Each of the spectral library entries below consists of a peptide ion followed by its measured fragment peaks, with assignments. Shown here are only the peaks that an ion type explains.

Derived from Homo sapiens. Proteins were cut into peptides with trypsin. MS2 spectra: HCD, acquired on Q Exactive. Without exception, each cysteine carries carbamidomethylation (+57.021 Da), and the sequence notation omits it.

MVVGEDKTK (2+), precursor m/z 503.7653
104.053 17 immonium M
129.102 35 y(1)-H2O
130.086 9 y(1)-NH3
147.112 19 y(1)
203.121 100 a(2)
231.116 37 b(2)
244.128 8 int(DK)
376.255 7 y(3)
388.710 6 y(7)^2
401.166 4 int(VGED)
430.192 4 int(GEDK)
491.281 8 y(4)
677.344 48 y(6)
758.401 5 y(7)-H2O
776.412 83 y(7)
875.479 13 y(8)
Match probability: 99%

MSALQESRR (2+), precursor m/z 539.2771
104.053 46 immonium M
112.087 19 immonium R-NH3
175.119 78 y(1)
191.085 26 a(2)
201.069 20 b(2)-H2O
219.080 29 b(2)
272.106 64 b(3)-H2O
290.117 47 b(3)
394.720 14 y(6)^2
401.225 11 y(3)-NH3
418.251 23 y(3)
430.240 29 y(7)^2
473.757 44 y(8)^2
530.270 100 p-H2O^2
547.290 14 y(4)
658.326 59 y(5)-NH3
675.353 22 y(5)
771.409 29 y(6)-NH3
788.437 12 y(6)
842.448 40 y(7)-NH3
875.439 15 a(8)
903.432 40 b(8)
929.480 43 y(8)-NH3
946.503 11 y(8)
Match probability: 99%